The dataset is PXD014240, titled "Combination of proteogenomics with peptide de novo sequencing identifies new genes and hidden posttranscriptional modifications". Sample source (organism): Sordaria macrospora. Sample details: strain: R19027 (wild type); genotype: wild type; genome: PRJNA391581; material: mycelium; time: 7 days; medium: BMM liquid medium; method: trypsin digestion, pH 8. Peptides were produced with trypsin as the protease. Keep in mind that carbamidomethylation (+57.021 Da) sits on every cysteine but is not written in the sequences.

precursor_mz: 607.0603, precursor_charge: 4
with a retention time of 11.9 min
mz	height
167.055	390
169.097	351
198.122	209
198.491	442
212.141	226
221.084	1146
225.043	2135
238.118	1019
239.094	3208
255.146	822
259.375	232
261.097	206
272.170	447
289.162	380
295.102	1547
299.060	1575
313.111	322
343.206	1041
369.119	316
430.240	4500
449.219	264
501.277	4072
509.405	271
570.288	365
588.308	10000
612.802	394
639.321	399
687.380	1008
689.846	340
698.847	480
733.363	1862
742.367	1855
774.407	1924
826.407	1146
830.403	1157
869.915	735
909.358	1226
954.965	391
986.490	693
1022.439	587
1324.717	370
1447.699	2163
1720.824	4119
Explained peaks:
- 169.097: internal PA
- 255.146: y2-NH3
- 272.170: y2
- 343.206: y3
- 430.240: y4
- 501.277: y5
- 570.288: b6-NH3
- 588.308: y6
- 612.802: b13(2+)
- 639.321: b14-H2O(2+)
- 687.380: y7
- 689.846: b15-H2O(2+)
- 698.847: b15(2+)
- 733.363: b16-H2O(2+)
- 742.367: b16(2+)
- 774.407: y8
- 826.407: b18(2+)
- 830.403: b9
- 869.915: b19(2+)
- 954.965: y21-NH3(2+)
- 986.490: b11
- 1720.824: b19-H2O
Best match: RKGASSGAN[Deamidated]GVHTATSPASVSASAPR [0.40]; alternatively another sequence or form [0.60]